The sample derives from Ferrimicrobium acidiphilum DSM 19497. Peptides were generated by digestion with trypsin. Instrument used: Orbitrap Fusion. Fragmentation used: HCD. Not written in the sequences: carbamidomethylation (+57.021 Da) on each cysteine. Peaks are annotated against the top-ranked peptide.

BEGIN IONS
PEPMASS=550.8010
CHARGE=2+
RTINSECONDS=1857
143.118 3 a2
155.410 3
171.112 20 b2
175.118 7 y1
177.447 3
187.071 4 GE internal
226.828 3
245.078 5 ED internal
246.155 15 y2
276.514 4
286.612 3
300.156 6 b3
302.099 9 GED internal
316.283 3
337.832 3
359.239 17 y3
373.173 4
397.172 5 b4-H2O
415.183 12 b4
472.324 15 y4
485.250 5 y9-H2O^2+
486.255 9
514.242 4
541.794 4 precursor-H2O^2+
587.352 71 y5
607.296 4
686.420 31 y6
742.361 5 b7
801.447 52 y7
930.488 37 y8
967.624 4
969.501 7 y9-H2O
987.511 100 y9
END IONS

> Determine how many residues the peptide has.
It contains 10 residues.

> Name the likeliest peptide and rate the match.
LGEDVDLIAR (99%)

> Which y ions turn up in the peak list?
y1, y2, y3, y4, y5, y6, y7, y8 and y9.

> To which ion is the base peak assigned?
The ion y9 accounts for m/z 987.511: the last 9 residues (GEDVDLIAR), charge 1+.